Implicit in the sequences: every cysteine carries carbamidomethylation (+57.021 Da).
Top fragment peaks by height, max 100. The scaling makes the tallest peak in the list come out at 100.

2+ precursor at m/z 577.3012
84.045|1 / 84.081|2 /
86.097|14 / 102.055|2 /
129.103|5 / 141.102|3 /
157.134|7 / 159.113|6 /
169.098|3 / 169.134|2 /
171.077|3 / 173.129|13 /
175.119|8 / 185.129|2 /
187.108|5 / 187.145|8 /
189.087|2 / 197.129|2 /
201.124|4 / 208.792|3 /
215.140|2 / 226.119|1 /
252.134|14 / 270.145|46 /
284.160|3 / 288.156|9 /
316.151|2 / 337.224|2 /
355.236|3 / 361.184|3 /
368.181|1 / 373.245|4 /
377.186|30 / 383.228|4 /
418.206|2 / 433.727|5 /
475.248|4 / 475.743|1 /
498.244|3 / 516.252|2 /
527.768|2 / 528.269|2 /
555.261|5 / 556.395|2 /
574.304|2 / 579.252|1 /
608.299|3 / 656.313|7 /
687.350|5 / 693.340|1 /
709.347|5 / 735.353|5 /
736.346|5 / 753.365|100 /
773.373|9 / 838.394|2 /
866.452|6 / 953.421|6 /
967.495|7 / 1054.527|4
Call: VSTLPTGHGER 0.99
Mods: none; Molecular formula: C48H80N16O17; Explained intensity: 74%
Assigned peaks: {"y1 +R": 175.119, "y3 +GE": 361.184, "y4 +H": 498.244, "y5 +G": 555.261, "y6 +T": 656.313, "y7 +P": 753.365, "y7^2+": 377.186, "y8 +L": 866.452, "y8^2+": 433.727, "y9 +T": 967.495, "y10 +S": 1054.527, "y10^2+": 527.768, "b2 +VS": 187.108, "b3 +T": 288.156, "y7-H2O": 735.353, "y7-NH3": 736.346, "y7-H2O^2+": 368.181, "y9-H2O^2+": 475.248, "y9-NH3^2+": 475.743, "b2-H2O": 169.098, "b3-H2O": 270.145, "b4-H2O": 383.228, "a2": 159.113, "internal-ST-H2O": 171.077, "internal-TL-CO": 187.145, "internal-ST": 189.087, "internal-TL-H2O": 197.129, "internal-TL": 215.140, "internal-PTGHGE": 579.252, "Imm-E-H2O": 84.045, "Imm-L/I": 86.097, "Imm-E": 102.055, "y10^2+ isotope": 528.269}

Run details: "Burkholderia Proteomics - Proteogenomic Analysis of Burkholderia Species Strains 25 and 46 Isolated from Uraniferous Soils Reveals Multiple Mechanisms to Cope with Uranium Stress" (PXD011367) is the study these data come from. Biological source: Burkholderia sp. H5.7(2011). Two Burkholderia strains isolated from uranium-contaminated soil were grown in microcosms with or without uranyl nitrate to study how they cope with uranium stress. Cell proteomes from treated and untreated cultures at day 1, the time of maximum uranium depletion, were compared by label-free shotgun proteomics alongside genome sequencing. The sample: strain: SRS-46; genome: SAMN08567954; material: cells; treatment: untreated (no uranium); dose: 0 µM uranium; time: 1 day; medium: 4 M medium with 0.04% yeast extract. Protein digestion was performed with trypsin. Note that the instrument was Q Exactive.